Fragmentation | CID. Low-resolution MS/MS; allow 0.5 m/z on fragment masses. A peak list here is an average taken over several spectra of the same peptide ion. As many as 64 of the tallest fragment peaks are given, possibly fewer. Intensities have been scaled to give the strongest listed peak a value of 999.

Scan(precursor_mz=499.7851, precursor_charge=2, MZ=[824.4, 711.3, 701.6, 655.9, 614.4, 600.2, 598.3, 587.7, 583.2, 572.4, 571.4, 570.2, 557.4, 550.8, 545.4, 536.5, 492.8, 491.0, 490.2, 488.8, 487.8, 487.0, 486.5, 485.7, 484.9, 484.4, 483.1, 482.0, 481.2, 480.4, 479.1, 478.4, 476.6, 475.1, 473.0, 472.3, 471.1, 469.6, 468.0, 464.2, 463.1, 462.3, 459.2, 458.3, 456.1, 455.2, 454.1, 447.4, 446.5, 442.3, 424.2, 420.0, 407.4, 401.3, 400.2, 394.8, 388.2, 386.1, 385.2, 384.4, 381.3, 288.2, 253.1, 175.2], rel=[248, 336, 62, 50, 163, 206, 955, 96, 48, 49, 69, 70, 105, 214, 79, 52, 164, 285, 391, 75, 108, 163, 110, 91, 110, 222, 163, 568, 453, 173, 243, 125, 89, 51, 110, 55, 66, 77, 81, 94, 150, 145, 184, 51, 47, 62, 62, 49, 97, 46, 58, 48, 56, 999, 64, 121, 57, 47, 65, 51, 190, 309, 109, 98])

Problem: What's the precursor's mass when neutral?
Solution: From (m/z − 1.00728) × 2 we get 997.556 Da.

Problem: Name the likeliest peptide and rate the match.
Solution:
  Q[Gln->pyro-Glu]VSSGGVLLR (99%)

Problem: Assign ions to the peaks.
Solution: 175.2: y1, 288.2: y2, 401.3: y3, 557.4: y5, 614.4: y6, 394.8: y8^2, 385.2: b4, 442.3: b5, 598.3: b7, 711.3: b8, 824.4: b9, 424.2: b5-H2O, 481.2: b6-H2O

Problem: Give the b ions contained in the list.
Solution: b4, b5, b7, b8 and b9.

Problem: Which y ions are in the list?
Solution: y1, y2, y3, y5, y6 and y8.